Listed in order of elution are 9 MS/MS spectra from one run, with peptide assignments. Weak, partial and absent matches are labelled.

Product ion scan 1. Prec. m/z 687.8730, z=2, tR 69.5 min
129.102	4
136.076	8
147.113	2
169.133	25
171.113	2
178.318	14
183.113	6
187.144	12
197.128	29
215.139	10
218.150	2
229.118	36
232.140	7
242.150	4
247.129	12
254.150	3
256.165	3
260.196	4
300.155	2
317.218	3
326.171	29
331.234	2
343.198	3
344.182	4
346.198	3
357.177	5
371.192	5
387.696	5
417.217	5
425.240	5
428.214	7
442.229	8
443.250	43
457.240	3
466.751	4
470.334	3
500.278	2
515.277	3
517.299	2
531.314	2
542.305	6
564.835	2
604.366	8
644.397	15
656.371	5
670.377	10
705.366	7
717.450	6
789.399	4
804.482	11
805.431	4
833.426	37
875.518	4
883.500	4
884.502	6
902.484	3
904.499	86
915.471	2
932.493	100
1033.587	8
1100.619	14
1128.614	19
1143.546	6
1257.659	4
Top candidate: RVGGATYQVPVEV
ID confidence: 99%
Error: +0.8 ppm | Bonds covered: 7 of 12 | Order not fixed by the main ion series: R1-T6
Annotation:
136.08  Y immonium
169.13  internal VP-CO
197.13  internal VP
229.12  y2-H2O
247.13  y2
326.17  internal PVE
344.18  b7-H2O(2+)
346.20  y3
417.22  b8(2+)
425.24  y4-H2O
443.25  y4
466.75  b9(2+)
515.28  b10(2+)
542.31  b6
670.38  y6
705.37  b7
805.43  a8
833.43  b8
904.50  a9
915.47  b9-NH3
932.49  b9
1100.62  a11
1128.61  b11
1257.66  b12

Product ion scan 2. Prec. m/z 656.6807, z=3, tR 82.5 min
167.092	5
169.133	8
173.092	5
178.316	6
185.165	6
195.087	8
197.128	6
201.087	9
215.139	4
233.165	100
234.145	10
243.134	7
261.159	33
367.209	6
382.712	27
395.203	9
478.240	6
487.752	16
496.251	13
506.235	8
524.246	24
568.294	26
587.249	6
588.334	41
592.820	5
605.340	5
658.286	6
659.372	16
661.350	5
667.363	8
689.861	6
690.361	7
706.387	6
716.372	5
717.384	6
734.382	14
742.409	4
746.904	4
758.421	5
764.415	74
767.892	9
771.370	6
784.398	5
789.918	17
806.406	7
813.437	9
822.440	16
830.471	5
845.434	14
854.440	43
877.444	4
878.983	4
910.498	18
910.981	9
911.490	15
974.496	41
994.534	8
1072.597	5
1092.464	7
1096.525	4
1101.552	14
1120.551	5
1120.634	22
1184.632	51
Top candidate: FLE[Methyl]SVGHPLPAM[Oxidation]APGSLSK
ID confidence: 45%
Annotation:
167.09  internal GH-CO
195.09  internal GH
233.17  a2
234.15  y2
261.16  b2
487.75  y10(2+)
588.33  y6
592.82  y12(2+)
659.37  y7
661.35  y13(2+)
689.86  y14(2+)
690.36  y14(2+)+i
742.41  y8-CH4SO
767.89  b15(2+)
784.40  b7
806.41  y8
822.44  y17-CH4SO(2+)
845.43  y17-H2O(2+)
854.44  y17(2+)
877.44  y9
878.98  y18-CH4SO(2+)
910.50  y10-CH4SO
910.98  y18(2+)
911.49  y18(2+)+i
974.50  y10
994.53  b9
1120.63  y12-CH4SO
1184.63  y12

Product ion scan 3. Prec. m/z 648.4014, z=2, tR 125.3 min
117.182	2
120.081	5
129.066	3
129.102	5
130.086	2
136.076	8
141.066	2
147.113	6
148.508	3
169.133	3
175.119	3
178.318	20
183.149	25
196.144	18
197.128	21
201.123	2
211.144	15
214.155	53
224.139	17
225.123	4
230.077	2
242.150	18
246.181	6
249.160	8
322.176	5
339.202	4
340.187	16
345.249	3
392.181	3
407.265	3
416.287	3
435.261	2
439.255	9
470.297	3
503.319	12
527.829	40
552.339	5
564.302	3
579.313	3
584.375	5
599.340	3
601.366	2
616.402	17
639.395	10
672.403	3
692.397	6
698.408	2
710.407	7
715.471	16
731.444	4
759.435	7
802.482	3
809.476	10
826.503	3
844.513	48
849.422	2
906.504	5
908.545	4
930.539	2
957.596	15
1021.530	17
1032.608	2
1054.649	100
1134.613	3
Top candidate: QLPIEVLSAVVK
ID confidence: 90%
Alternatives: QLPLEVLSAVVK (5%)
Leucine and isoleucine cannot be told apart here.
Error: +1.7 ppm | Bonds covered: 11 of 11 | Order not fixed by the main ion series: none
Annotation (best match):
129.10  y1-H2O
130.09  y1-NH3
147.11  y1
183.15  internal LP-CO
201.12  internal LS
211.14  internal LP
214.16  a2
224.14  b2-H2O
225.12  b2-NH3
242.15  b2
246.18  y2
322.18  b3-NH3
339.20  b3
340.19  internal PIE
345.25  y3
416.29  y4
435.26  b4-NH3
439.26  internal PIEV
470.30  y9-H2O(2+)
503.32  y5
527.83  y10(2+)
552.34  internal PIEVL
564.30  b5-NH3
584.38  y11(2+)
616.40  y6
639.40  p-H2O(2+)
715.47  y7
826.50  y8-H2O
844.51  y8
957.60  y9
1032.61  b10-H2O
1054.65  y10

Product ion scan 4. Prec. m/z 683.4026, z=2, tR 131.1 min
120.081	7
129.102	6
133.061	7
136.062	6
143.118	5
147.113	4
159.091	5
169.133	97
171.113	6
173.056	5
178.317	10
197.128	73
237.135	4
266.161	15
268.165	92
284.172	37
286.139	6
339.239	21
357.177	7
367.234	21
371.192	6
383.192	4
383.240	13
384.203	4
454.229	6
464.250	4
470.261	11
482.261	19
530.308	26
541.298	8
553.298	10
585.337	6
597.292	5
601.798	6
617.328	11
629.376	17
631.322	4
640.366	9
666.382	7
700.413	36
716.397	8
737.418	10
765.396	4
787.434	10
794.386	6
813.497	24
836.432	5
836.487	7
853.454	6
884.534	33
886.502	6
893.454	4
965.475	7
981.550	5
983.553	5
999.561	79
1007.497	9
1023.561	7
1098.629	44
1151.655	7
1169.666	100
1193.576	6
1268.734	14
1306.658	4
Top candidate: PVAVDALAVFVHK
ID confidence: 90%
Error: +6.6 ppm | Bonds covered: 12 of 12 | Order not fixed by the main ion series: none
Annotation:
120.08  F immonium
129.10  y1-H2O
143.12  internal VA-CO
147.11  y1
169.13  a2
171.11  internal VA
197.13  b2
237.14  internal VH
266.16  y2-H2O
268.17  b3
284.17  y2
286.14  internal AVD
339.24  a4
357.18  internal AVDA
367.23  b4
371.19  internal DALA
383.24  y3
384.20  internal FVH
464.25  b5-H2O
482.26  b5
530.31  y4
553.30  b6
585.34  y11(2+)
629.38  y5
666.38  b7
700.41  y6
737.42  b8
813.50  y7
836.49  b9
884.53  y8
981.55  y9-H2O
983.55  b10
999.56  y9
1098.63  y10
1151.66  y11-H2O
1169.67  y11
1268.73  y12

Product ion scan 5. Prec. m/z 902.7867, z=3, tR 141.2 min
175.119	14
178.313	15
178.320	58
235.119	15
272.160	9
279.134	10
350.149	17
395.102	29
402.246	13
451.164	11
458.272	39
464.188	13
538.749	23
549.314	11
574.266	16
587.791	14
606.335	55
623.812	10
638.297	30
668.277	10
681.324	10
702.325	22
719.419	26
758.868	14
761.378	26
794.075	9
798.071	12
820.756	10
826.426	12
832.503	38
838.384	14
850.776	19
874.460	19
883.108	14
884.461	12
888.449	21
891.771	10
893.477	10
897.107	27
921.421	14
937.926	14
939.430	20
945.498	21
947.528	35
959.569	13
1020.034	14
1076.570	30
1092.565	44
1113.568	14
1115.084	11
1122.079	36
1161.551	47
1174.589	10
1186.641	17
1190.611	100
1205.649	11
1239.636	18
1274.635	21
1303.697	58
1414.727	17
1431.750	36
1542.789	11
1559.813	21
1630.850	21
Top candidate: [Carbamyl]-DAPHGFAVTHAQQLNEDLLGFLNR
ID confidence: 45%
Annotation:
175.12  y1
235.12  internal PH
272.16  internal AVT
402.25  y3
464.19  b4
538.75  b10(2+)
549.31  y4
574.27  b11(2+)
606.34  y5
638.30  b12(2+)
668.28  b6
702.33  b13(2+)
719.42  y6
758.87  b14(2+)
794.08  y21(3+)
826.43  y22(3+)
832.50  y7
838.38  b8
884.46  y15(2+)
897.11  p-NH3(3+)
921.42  b9-H2O
937.93  b17(2+)
939.43  b9
947.53  y8
1020.03  y18(2+)
1076.57  y9
1113.57  y20-NH3(2+)
1122.08  y20(2+)
1190.61  y10
1303.70  y11
1414.73  y12-NH3
1431.75  y12
1542.79  y13-NH3
1559.81  y13
1630.85  y14

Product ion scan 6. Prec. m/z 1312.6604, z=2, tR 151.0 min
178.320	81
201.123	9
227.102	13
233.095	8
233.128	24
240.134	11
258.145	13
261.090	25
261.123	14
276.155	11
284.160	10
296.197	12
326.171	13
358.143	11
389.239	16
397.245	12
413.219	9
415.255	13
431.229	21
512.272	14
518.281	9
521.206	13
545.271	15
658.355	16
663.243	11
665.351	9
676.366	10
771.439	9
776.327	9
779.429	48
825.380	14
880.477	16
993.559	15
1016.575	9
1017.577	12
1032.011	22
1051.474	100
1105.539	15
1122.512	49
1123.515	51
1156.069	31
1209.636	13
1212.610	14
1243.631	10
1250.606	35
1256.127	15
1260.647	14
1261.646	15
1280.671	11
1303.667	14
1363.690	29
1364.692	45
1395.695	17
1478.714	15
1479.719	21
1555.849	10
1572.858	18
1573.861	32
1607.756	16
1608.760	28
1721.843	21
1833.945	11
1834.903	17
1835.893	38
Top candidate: ISITFGGIN[Deamidated]LEDIKAPEC[Carbamidomethyl]FEIEK
ID confidence: 25%
Annotation:
201.12  b2
227.10  internal PE
258.15  y2-H2O
276.16  y2
296.20  b3-H2O
389.24  y3
397.25  b4-H2O
415.26  b4
518.28  y4
658.36  b7-H2O
663.24  internal PEC[Carbamidomethyl]FE
665.35  y5
676.37  b7
771.44  b8-H2O
776.33  internal PEC[Carbamidomethyl]FEI
825.38  y6
1032.01  y18(2+)
1051.47  y8
1105.54  y19(2+)
1122.51  y9
1123.52  y9+i
1156.07  y20(2+)
1212.61  y21(2+)
1243.63  b12-H2O
1250.61  y10
1256.13  y22(2+)
1303.67  p-H2O(2+)
1363.69  y11
1364.69  y11+i
1478.71  y12
1479.72  y12+i
1555.85  b15-H2O
1573.86  b15
1607.76  y13
1608.76  y13+i

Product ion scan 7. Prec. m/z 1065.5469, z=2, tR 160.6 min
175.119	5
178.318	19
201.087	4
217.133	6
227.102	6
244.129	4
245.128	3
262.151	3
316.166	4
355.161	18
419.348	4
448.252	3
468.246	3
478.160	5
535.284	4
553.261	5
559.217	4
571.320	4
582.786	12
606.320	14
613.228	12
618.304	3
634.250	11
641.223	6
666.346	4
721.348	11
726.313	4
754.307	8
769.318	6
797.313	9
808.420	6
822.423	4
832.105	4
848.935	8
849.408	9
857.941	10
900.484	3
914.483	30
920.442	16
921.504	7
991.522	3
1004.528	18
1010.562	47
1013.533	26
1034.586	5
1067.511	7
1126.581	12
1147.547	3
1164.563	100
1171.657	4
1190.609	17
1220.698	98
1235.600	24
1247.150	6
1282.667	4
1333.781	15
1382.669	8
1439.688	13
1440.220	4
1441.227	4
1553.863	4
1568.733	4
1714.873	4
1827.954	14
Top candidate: [Carbamyl]-IADSM[Oxidation]GYIPLPPSVVEQVR
ID confidence: 40%
Annotation:
175.12  y1
559.22  b5-H2O
634.25  b6
769.32  a7
797.31  b7
1010.56  y9
1220.70  y11
1333.78  y12
1553.86  y14

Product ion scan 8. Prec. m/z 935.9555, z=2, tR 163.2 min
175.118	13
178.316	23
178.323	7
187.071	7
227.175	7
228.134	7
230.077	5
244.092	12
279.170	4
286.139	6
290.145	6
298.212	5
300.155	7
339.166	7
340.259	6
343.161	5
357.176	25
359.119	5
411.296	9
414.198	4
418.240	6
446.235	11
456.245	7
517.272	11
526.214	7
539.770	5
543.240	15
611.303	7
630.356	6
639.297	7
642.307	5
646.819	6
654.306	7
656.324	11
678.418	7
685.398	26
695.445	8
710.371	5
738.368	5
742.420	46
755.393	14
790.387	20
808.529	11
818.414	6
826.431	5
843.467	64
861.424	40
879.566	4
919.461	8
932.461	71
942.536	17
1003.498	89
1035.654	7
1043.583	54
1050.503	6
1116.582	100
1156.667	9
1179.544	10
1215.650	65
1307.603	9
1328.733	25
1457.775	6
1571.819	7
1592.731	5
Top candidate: DNPIQHLTMEQVDAIF
ID confidence: 85%
Error: +1.8 ppm | Bonds covered: 7 of 15 | Order not fixed by the main ion series: D1-N2, P3-L7, V12-A14, I15-F16
Annotation:
230.08  b2
279.17  y2
654.31  b11(2+)
818.41  b7
919.46  b8
1050.50  b9
1179.54  b10
1307.60  b11
1592.73  b14

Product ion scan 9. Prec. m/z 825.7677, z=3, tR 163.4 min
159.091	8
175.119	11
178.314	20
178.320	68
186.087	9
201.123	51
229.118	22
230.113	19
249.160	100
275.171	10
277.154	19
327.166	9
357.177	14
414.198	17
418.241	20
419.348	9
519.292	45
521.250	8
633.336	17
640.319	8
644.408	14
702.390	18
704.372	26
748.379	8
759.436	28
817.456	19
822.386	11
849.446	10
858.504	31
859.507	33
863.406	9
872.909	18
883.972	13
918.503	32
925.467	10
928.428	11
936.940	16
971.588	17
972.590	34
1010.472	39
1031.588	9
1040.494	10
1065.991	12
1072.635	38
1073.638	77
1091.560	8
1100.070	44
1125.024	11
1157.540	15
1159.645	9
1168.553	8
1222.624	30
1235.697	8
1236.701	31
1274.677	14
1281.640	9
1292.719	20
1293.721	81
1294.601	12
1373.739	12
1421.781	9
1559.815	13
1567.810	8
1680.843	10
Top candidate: unassigned

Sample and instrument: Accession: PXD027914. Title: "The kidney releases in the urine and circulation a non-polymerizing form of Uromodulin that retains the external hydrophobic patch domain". The study asks whether a non-polymerizing form of uromodulin that keeps the external hydrophobic patch (THP+EHP) exists in urine and serum. Uromodulin was immunoprecipitated from human urine (after removing polymerizing THP) or from serum and digested with trypsin or chymotrypsin to map its C terminus by LC-MS/MS with different fragmentation modes. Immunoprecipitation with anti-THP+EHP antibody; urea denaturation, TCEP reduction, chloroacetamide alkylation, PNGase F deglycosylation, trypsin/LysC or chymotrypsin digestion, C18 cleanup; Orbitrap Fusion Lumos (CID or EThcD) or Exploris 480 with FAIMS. Conditions of this sample: organism: Homo sapiens; method: Orbitrap Fusion Lumos, trypsin digest, EThcD. Protease used: trypsin. How were the ions fragmented? By HCD.